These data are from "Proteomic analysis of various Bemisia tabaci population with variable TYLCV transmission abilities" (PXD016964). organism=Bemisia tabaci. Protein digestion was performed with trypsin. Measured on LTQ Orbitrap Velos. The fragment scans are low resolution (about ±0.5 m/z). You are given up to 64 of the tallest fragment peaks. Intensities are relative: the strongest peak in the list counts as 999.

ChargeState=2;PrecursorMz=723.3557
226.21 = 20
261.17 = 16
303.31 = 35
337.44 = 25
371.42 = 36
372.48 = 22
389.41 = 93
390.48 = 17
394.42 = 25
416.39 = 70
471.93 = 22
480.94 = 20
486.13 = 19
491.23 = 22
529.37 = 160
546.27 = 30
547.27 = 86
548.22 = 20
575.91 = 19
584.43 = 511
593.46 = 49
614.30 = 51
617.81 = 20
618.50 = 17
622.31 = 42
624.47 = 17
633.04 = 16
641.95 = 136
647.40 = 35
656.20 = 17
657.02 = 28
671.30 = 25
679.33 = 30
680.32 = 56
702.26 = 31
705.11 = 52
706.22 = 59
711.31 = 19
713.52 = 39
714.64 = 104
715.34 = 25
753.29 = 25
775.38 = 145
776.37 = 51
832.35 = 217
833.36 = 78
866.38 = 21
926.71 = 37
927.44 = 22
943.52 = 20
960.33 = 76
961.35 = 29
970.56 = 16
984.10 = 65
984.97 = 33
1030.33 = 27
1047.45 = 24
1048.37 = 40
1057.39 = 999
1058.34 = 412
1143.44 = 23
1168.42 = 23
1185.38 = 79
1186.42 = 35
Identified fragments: y2 (303.31) | y3 (416.39) | y4 (547.27) | y6 (775.38) | y7 (832.35) | y8 (960.33) | y9 (1057.39) | y10^2+ (593.46) | y11^2+ (641.95) | b3 (389.41) | b5 (614.30) | b6 (671.30) | b9 (1030.33) | b10 (1143.44) | y8-17 (943.52) | y9^2+ or y4-18 (529.37) | prec-18^2+ (714.64) | b3 13C (390.48) | y4 13C (548.22) | y6 13C (776.37) | y7 13C (833.36) | y8 13C (961.35) | y9 13C (1058.34)
Likeliest peptide: YPQPQGPMMIQR (99%)
PTMs: none
Calculated mass: 1444.6955 Da
Intensity explained: 63%
Backbone bonds with an ion: 9 of 11
From protein: Uncharacterized protein (BEMITA_LOCUS10395, A0A9P0G2P0)
Position in protein: 121-132
Neutral mass: 1444.697 Da